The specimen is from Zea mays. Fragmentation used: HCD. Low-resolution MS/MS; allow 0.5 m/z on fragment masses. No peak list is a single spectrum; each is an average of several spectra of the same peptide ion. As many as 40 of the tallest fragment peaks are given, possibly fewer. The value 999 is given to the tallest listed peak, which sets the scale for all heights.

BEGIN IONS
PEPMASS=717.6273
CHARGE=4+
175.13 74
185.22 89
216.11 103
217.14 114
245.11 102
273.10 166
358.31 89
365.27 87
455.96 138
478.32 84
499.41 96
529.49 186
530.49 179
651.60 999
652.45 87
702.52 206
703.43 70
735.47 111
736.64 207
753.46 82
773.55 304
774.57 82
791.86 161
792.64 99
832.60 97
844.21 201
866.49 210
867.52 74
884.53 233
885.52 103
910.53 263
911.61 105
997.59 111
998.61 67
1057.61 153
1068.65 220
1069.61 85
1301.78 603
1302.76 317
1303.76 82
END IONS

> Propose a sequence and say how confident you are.
INHLSTSMIALSQGIPFFHAGDEILR
ID confidence: 0.99

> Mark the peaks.
y11++ 651.60 | y11 1301.78 | y11 isotope 1302.76 | y7 773.55 | y8 910.53 | b8 884.53 | b10 1068.65 | b8-H2O 866.49 | y13++ 736.64 | y6 702.52 | y15++ 844.21 | y9++ 529.49 | y9 1057.61 | y8++ 455.96 | b7-H2O 735.47 | b9 997.59 | y8 isotope 911.61 | b8 isotope 885.52 | b16++ 832.60 | b9++ 499.41 | b3 365.27 | b10 isotope 1069.61 | b4 478.32 | b7 753.46 | y7 isotope 774.57 | y1 175.13 | y6 isotope 703.43 | b9 isotope 998.61

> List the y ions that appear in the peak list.
y1, y6, y7, y8, y9, y11, y13 and y15.

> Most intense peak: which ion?
m/z 651.60 is labelled y11++, which refers to the last 11 residues (PFFHAGDEILR), charge 2+.

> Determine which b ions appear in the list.
b3, b4, b7, b8, b9, b10 and b16.

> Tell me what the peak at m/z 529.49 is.
The peak at m/z 529.49 is the ion y9++, which here means the last 9 residues (FHAGDEILR), charge 2+.